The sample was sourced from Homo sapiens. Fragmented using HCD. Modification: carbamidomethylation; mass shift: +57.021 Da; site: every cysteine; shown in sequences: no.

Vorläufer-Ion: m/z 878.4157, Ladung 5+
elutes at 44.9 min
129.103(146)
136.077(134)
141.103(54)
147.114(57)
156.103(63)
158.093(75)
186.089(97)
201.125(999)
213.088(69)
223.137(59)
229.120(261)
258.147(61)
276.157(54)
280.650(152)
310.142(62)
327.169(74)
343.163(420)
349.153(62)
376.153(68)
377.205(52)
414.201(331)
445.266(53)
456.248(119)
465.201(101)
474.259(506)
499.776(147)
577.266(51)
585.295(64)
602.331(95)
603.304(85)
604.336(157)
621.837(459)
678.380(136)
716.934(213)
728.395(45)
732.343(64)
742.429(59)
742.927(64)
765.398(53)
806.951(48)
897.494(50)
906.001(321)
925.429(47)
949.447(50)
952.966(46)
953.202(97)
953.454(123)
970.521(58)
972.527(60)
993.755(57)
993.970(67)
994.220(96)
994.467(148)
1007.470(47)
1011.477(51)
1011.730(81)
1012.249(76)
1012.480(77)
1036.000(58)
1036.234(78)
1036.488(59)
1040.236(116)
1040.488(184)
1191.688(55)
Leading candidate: SIDSVEDHLAWSKDIN[Deamidated]AYNCEEPTEKLPFPIIDDRNR [30%]; SIDSVEDHLAWSKDINAYNCEEPTEKLPFPIIDDRNR picked at isotope +1 [30%]; SIDSVEDHLAWSKDINAYN[Deamidated]CEEPTEKLPFPIIDDRNR [25%]
Peak assignments under the best match: 201.125 is b2; 621.837 is y10++; 906.001 is y15++; 604.336 is y15+++; 280.650 is y4++; 499.776 is y8++; 678.380 is y11++; 136.077 is imm. Y; 456.248 is int. PTEK; 158.093 is y1-NH3; 742.927 is y12++ 13C; 349.153 is int. AYN; 223.137 is y3++; 742.429 is y12++; 970.521 is y16++; 445.266 is y3; 897.494 is y15-NH3++; 806.951 is y13++